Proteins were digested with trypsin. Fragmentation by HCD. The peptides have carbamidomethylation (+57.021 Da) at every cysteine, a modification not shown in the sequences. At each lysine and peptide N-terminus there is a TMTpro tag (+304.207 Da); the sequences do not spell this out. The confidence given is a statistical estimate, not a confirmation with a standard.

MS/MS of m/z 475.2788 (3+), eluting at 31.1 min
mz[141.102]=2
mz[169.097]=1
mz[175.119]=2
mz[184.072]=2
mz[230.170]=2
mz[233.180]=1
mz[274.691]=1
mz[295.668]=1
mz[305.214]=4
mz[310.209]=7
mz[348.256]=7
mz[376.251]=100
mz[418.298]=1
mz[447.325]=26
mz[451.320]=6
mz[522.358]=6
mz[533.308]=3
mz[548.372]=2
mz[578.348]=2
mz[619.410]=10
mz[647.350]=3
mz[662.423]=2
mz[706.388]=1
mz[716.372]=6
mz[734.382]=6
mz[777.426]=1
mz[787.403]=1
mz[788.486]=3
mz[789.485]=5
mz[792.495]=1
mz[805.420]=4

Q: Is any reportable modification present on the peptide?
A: None.

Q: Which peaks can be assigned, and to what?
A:
y1 +K 451.320
y2 +A 522.358
y3 +P 619.410
y3++ 310.209
b2 +PM 533.308
b4 +GG 647.350
b5 +S 734.382
b6 +A 805.420
b5-H2O 716.372
b6-H2O 787.403
a5 706.388
a6 777.426
cleaved tag 305.214

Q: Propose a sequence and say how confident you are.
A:
* PMGGSAPAK - 99%

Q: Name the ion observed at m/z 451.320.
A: At m/z 451.320: y1, corresponding to the last residue (K), charge 1+.

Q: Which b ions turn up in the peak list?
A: b2, b4, b5 and b6.

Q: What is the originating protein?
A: Cytoskeleton-associated protein 5 (Ckap5, A2AGT5), residues 1094 to 1102.

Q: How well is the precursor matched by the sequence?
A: Theoretical m/z 475.2789; mass error -0.3 ppm.